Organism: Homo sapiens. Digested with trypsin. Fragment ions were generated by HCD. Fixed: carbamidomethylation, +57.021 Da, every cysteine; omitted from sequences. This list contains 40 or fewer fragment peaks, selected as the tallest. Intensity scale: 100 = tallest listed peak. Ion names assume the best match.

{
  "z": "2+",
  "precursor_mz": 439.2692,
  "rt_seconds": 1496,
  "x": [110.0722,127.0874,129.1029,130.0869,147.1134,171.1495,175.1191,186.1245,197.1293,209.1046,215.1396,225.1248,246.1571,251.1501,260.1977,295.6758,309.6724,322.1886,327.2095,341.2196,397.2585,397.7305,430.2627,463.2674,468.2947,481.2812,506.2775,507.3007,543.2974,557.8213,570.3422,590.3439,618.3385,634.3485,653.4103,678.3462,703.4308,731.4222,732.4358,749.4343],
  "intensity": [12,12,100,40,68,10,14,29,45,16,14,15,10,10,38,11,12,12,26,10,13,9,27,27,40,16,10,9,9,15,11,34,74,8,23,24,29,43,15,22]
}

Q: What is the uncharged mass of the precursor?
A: 876.524 Da, where the mass equals 2 times (m/z − 1.00728).

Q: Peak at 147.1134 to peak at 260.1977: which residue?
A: A gap of 113.0843 fits leucine or isoleucine (L/I), residue mass 113.0841.

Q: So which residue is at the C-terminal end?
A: Lysine, symbol K.

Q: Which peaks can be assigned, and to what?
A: {"110.0722": "immonium H", "129.1029": "y1-H2O", "130.0869": "y1-NH3", "147.1134": "y1", "186.1245": "int(GK)", "197.1293": "a2", "209.1046": "int(AH)", "225.1248": "b2", "251.1501": "int(HL)", "260.1977": "y2", "309.6724": "b6²⁺", "322.1886": "int(AHL)", "327.2095": "y6²⁺", "397.2585": "y3", "430.2627": "p-H2O²⁺", "463.2674": "b5-H2O", "468.2947": "y4", "481.2812": "b5", "590.3439": "a6", "618.3385": "b6", "653.4103": "y6", "703.4308": "a7", "731.4222": "b7"}

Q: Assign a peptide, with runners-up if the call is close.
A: [Gln->pyro-Glu]-QLGKAHLK
Match confidence: high

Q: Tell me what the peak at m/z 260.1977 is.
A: The peak at m/z 260.1977 is assigned to y2, which represents the last 2 residues (LK), charge 1+.

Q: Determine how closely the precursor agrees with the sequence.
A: Calculated m/z 439.2663 implies an error of +6.5 ppm.